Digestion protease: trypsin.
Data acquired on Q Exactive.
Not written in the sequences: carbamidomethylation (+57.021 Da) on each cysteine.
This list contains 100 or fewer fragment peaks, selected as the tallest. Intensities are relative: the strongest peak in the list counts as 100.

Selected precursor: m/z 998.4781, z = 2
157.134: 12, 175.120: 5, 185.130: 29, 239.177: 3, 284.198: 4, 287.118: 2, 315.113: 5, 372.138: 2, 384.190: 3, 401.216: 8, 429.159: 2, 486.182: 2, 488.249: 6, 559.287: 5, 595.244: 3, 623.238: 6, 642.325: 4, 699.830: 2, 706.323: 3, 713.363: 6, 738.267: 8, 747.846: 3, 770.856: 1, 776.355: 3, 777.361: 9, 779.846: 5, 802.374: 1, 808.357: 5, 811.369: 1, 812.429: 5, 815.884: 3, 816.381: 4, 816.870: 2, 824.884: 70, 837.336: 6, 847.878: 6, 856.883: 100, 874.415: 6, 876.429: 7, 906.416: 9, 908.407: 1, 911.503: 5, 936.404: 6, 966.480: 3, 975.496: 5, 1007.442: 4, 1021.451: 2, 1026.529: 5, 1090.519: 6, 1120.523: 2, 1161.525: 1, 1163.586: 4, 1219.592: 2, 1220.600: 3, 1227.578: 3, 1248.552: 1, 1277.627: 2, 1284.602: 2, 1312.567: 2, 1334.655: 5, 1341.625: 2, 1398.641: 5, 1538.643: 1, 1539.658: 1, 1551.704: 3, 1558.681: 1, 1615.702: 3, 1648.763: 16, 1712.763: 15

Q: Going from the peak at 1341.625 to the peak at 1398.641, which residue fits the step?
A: The match is glycine (G): gap 57.016, residue mass 57.021.

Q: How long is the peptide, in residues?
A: A total of 20 residues.

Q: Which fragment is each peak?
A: 157.134 a2, 175.120 y1, 185.130 b2, 284.198 b3, 315.113 int(PGC), 372.138 int(PGCG), 384.190 y3-NH3, 401.216 y3, 429.159 int(PGCGG), 486.182 int(PGCGGG), 488.249 y4, 559.287 y5, 642.325 y6-CH4SO, 699.830 y14 2+, 706.323 y6, 713.363 y7-CH4SO, 747.846 y15-CH4SO 2+, 776.355 y16-CH4SO 2+, 777.361 y7, 779.846 y15 2+, 808.357 y16 2+, 812.429 y8-CH4SO, 824.884 y17-CH4SO 2+, 847.878 y17-H2O 2+, 856.883 y17 2+, 876.429 y8, 911.503 y9-CH4SO, 966.480 precursor-CH4SO 2+, 975.496 y9, 1021.451 b11, 1026.529 y10-CH4SO, 1090.519 y10, 1120.523 b12, 1163.586 y11-CH4SO, 1219.592 b13, 1220.600 y12-CH4SO, 1227.578 y11, 1277.627 y13-CH4SO, 1284.602 y12, 1334.655 y14-CH4SO, 1341.625 y13, 1398.641 y14, 1551.704 y16-CH4SO, 1558.681 y15, 1615.702 y16, 1648.763 y17-CH4SO, 1712.763 y17

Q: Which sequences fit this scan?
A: {"ALVPGCGGGHDVVAM(+15.99)ASPER": 0.99}

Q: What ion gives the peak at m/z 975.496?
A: That's y9 at m/z 975.496, in other words the last 9 residues (VVAMASPER), charge 1+.

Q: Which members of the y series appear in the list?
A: y1, y3, y4, y5, y6, y7, y8, y9, y10, y11, y12, y13, y14, y15, y16 and y17.

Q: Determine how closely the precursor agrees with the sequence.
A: Calculated m/z 998.4724 implies an error of +5.7 ppm.

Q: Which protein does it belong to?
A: Thiocyanate methyltransferase 1 (HOL1, Q0WP12), residues 70 to 89 (other genes whose proteins hold it: 1).